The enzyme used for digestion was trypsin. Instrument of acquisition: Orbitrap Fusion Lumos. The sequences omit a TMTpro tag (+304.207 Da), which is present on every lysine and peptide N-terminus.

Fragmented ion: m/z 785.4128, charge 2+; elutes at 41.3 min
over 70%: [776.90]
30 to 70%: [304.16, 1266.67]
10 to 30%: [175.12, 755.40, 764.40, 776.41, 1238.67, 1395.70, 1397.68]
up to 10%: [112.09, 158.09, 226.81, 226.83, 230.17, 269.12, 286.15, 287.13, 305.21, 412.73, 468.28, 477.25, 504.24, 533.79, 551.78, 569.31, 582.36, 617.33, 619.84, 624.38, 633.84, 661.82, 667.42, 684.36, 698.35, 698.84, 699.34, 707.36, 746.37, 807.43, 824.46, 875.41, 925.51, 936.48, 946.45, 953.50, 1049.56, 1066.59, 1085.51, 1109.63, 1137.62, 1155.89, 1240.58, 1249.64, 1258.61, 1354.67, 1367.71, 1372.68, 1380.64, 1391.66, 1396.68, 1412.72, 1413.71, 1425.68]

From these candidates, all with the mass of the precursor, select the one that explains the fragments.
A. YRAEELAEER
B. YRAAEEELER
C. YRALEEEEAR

A, sequence YRAEELAEER. Series b and y, matched ions: 21 for A, 11 for B and 11 for C.

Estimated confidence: near certain, 99%
Peak identities: immonium R-NH3 = 112.09, y1-NH3+ = 158.09, y1+ = 175.12, y2-H2O+ = 286.15, y2-NH3+ = 287.13, y2+ = 304.16, cleaved tag = 305.21, b1+ = 468.28, b5++ = 477.25, y4+ = 504.24, b6++ = 533.79, y9++ = 551.78, b7++ = 569.31, y5+ = 617.33, b2+ = 624.38, b8++ = 633.84, a3+ = 667.42, b9++ = 698.35, y6+ = 746.37, parent-H2O++ = 776.41, parent-NH3++ = 776.90, b4-NH3+ = 807.43, b4+ = 824.46, y7+ = 875.41, b5-NH3+ = 936.48, y8+ = 946.45, b5+ = 953.50, b6-NH3+ = 1049.56, b6+ = 1066.59, y9-NH3+ = 1085.51, a7+ = 1109.63, b7+ = 1137.62, a8+ = 1238.67, b8-NH3+ = 1249.64, b8+ = 1266.67, a9+ = 1367.71, b9+ = 1395.70